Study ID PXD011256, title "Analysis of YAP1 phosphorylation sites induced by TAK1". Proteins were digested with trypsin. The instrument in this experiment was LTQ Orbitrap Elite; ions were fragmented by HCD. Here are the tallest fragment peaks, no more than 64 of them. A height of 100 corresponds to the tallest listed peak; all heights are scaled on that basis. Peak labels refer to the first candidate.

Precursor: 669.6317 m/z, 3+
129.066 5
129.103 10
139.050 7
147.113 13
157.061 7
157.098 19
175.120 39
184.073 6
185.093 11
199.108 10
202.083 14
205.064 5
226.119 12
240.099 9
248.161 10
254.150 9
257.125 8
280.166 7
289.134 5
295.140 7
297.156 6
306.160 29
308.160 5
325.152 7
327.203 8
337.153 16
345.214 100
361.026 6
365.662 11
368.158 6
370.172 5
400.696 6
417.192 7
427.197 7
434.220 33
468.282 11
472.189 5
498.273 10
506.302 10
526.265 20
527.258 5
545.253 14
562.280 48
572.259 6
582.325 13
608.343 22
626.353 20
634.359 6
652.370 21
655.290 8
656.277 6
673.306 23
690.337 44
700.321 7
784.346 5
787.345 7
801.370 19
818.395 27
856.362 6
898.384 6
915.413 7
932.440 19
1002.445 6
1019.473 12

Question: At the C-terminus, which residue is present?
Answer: Arginine, symbol R.

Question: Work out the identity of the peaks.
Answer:
| m/z | ion |
|---|---|
| 175.120 | y1 |
| 306.160 | y2 |
| 434.220 | y3 |
| 562.280 | y4 |
| 690.337 | y5 |
| 818.395 | y6 |
| 932.440 | y7 |
| 1019.473 | y8 |
| 185.093 | b2 |
| 370.172 | b4 |
| 427.197 | b5 |
| 526.265 | b6 |
| 673.306 | b7 |
| 787.345 | b9 |
| 289.134 | y2-17 |
| 417.192 | y3-17 |
| 545.253 | y4-17 |
| 801.370 | y6-17 |
| 915.413 | y7-17 |
| 1002.445 | y8-17 |
| 295.140 | b3-18 |
| 655.290 | b7-18 |
| 656.277 | b7-17 |
| 856.362 | b10-18 |
| 157.098 | a2 |
| 184.073 | internal SN-18 |
| 202.083 | internal SN |
| 205.064 | internal M(ox)G |
| 226.119 | internal PQ |
| 257.125 | internal QQ |

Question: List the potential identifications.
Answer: SPQGGVM(ox)GGSNSNQQQQMR
How sure: confident
Other contenders: none

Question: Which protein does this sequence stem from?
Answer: Transcriptional coactivator YAP1 (YAP1, P46937), residues 289 to 307.

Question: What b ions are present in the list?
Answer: b2, b4, b5, b6, b7 and b9.

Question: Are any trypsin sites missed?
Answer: Missed sites: 0.

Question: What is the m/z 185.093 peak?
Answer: The peak at m/z 185.093 is b2: the first 2 residues (SP), charge 1+.